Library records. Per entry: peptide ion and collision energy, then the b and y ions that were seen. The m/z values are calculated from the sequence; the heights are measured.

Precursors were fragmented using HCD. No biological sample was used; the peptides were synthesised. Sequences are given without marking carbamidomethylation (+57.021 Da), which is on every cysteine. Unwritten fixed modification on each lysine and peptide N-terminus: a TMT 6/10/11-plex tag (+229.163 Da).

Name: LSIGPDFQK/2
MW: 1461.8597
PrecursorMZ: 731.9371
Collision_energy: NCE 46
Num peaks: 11
343.254 83 b1+
376.276 37 y1+
430.286 100 b2+
504.334 13 y2+
543.370 12 b3+
600.392 12 b4+
651.403 18 y3+
766.430 3 y4+
812.472 12 b6+
863.482 4 y5+
920.504 6 y6+

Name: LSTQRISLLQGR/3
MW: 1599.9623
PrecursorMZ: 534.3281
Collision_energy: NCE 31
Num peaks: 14
175.119 100 y1+
232.140 29 y2+
237.145 2 y4++
293.687 2 y5++
343.254 40 b1+
360.199 45 y3+
408.250 76 b5++
430.286 49 b2+
464.793 7 b6++
471.796 10 y8++
473.283 71 y4+
508.309 59 b7++
531.334 57 b3+
535.825 15 y9++

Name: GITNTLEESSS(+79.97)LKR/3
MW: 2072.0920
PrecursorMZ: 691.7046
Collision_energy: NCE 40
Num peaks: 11
175.119 100 y1+
266.692 15 y2++
287.192 33 b1+
323.234 22 y3++
400.276 45 b2+
501.323 33 b3+
615.366 68 b4+
716.414 78 b5+
829.498 21 b6+
958.541 26 b7+
1087.583 12 b8+

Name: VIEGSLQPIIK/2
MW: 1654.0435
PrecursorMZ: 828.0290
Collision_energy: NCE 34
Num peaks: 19
329.239 64 b1+
376.276 66 y1+
442.323 32 b2+
489.360 35 y2+
571.365 34 b3+
602.444 4 y3+
628.387 10 b4+
699.497 100 y4+
715.419 27 b5+
827.555 50 y5+
940.639 7 y6+
956.561 53 b7+
1027.671 4 y7+
1053.614 2 b8+
1084.693 13 y8+
1166.698 7 b9+
1213.735 9 y9+
1279.782 5 b10+
1326.819 10 y10+

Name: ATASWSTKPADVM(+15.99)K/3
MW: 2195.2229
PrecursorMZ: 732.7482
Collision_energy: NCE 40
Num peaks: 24
301.207 58 b1+
376.276 63 y1+
402.255 52 b2+
473.292 42 b3+
523.311 6 y2+
560.324 66 b4+
622.380 15 y3+
631.881 8 y7++
646.374 80 b8++
694.901 3 b9++
730.419 17 b10++
737.406 5 y4+
746.403 35 b5+
787.933 100 b11++
833.435 34 b6+
837.467 14 b12++
862.476 5 y11++
905.496 18 y6+
910.984 3 b13++
934.483 23 b7+
948.519 5 y13++
1291.741 8 b8+
1574.858 5 b11+
1820.962 5 b13+

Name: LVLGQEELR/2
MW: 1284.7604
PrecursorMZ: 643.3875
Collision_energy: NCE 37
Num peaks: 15
175.119 79 y1+
288.203 100 y2+
343.254 88 b1+
417.246 23 y3+
442.323 73 b2+
546.288 4 y4+
555.407 53 b3+
612.428 27 b4+
674.347 4 y5+
731.368 35 y6+
740.487 38 b5+
844.452 48 y7+
869.529 43 b6+
943.521 63 y8+
998.572 55 b7+

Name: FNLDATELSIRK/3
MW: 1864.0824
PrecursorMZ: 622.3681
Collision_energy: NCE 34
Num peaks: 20
266.692 2 y2++
323.234 3 y3++
366.750 4 y4++
376.276 21 y1+
377.239 13 b1+
423.292 87 y5++
487.813 4 y6++
491.282 10 b2+
538.337 3 y7++
573.856 100 y8++
604.366 10 b3+
631.369 12 y9++
687.911 9 y10++
719.393 44 b4+
732.493 4 y4+
744.933 30 y11++
790.430 12 b5+
891.477 7 b6+
1020.520 24 b7+
1133.604 2 b8+

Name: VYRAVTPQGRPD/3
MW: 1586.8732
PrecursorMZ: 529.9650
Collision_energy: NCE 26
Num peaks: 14
231.098 58 y2+
324.705 22 b3++
335.169 41 y6++
385.693 9 y7++
409.758 16 b5++
460.282 41 b6++
492.302 16 b2+
572.837 37 b8++
601.348 16 b9++
669.331 100 y6+
679.399 19 b10++
770.379 22 y7+
869.448 11 y8+
940.485 12 y9+

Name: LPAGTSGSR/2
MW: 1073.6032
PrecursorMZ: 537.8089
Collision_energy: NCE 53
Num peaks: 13
175.119 100 y1+
262.151 9 y2+
319.172 14 y3+
343.254 94 b1+
406.204 13 y4+
440.307 9 b2+
507.252 5 y5+
511.344 20 b3+
564.274 12 y6+
568.366 17 b4+
635.311 16 y7+
669.413 3 b5+
732.363 35 y8+

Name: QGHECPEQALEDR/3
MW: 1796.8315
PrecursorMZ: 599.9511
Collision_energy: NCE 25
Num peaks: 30
175.119 17 y1+
276.658 17 b3++
290.146 18 y2+
341.180 35 b4++
358.229 2 b1+
415.250 4 b2+
419.188 7 y3+
421.195 100 b5++
469.721 4 b6++
479.235 46 y8++
532.273 14 y4+
534.242 26 b7++
552.309 30 b3+
559.251 16 y9++
598.272 21 b8++
603.310 24 y5+
623.772 2 y10++
633.790 18 b9++
681.352 26 b4+
690.332 6 b10++
692.302 1 y11++
731.368 25 y6+
754.854 8 b11++
812.367 8 b12++
841.382 26 b5+
860.411 9 y7+
957.464 75 y8+
1067.478 2 b7+
1117.494 10 y9+
1246.537 3 y10+

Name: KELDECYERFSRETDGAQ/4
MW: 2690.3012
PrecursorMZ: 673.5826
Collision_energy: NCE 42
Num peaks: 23
147.076 86 y1+
218.114 12 y2+
275.135 2 y3+
294.218 17 b1++
358.739 40 b2++
415.281 10 b3++
472.794 100 b4++
537.316 33 b5++
561.292 6 b9+++
583.781 7 y10++
587.428 8 b1+
617.331 33 b6++
639.326 6 b11+++
698.863 7 b7++
716.471 3 b2+
763.384 9 b8++
768.056 5 b14+++
806.398 3 b15+++
809.849 4 y13++
863.385 3 y8+
874.371 10 y14++
944.582 6 b4+
1010.454 7 y9+

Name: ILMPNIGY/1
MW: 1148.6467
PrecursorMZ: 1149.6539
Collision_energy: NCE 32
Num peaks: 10
343.254 35 b1+
352.187 1 y3+
456.338 86 b2+
563.282 14 y5+
587.379 100 b3+
684.432 2 b4+
694.323 4 y6+
798.474 27 b5+
911.559 15 b6+
968.580 6 b7+